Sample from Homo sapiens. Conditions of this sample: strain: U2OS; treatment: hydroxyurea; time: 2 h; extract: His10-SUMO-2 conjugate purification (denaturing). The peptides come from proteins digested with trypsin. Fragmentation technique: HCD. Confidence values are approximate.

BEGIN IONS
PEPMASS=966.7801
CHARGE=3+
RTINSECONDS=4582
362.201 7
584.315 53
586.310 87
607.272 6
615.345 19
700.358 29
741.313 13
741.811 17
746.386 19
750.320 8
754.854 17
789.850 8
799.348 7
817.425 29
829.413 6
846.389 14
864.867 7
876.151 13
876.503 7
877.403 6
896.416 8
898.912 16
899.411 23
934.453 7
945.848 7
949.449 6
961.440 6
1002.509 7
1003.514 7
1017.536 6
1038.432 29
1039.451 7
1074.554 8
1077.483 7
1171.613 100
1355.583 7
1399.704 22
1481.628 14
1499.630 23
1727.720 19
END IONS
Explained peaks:
ion	m/z
y3 +TNK	362.20
y6 +GPV	615.35
y7 +M	746.39
y8 +A	817.43
y10 +SL	1017.54
y11 +G	1074.55
y12 +P	1171.61
y12^2+	586.31
y14 +PM	1399.70
y14^2+	700.36
b8	1038.43
b11 +PGY	1355.58
b13 +GS	1499.63
b13^2+	750.32
b15 +PM	1727.72
b13-H2O	1481.63
b13-H2O^2+	741.31
b13-NH3^2+	741.81
Sequence: AYEQVM(ox)HYPGYGSPMPGSLAMGPVTNK
Match confidence: very likely, 90%
Monoisotopic mass: 2897.3187 Da | Precursor mass error: -0.1 ppm | Intensity explained: 65% | Bond coverage: 10 of 26 | Precursor neutral mass: 2897.318 Da